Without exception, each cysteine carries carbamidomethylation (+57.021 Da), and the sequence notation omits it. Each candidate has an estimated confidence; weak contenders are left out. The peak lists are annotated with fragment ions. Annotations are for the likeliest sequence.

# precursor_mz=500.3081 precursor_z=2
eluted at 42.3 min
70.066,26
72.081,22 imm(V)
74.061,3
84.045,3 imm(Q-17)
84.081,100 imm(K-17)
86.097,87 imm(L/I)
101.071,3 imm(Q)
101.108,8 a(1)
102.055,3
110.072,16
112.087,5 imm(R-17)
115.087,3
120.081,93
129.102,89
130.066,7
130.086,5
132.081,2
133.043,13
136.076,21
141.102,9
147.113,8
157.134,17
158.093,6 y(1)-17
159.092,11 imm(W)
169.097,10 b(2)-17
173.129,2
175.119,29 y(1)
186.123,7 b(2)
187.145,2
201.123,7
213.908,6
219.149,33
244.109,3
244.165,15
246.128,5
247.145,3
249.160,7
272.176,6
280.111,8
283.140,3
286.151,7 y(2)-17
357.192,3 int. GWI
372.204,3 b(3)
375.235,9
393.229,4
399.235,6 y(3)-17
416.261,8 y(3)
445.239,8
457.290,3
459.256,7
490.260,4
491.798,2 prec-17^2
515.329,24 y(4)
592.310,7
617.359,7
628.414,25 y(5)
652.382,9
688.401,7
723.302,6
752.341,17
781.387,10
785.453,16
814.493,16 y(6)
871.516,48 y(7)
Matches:
  KGWIVIQR	very strong
Modified residues: none; Monoisotopic mass: 998.6025 Da; Mass error: -0.9 ppm; Bond coverage: 6 of 7; Observed mass: 998.602 Da; Order taken from the database: I6-Q7

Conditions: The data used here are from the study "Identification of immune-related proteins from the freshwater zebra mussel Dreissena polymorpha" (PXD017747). Source species: Dreissena polymorpha. Protein digestion was performed with trypsin. The instrument was Q Exactive HF.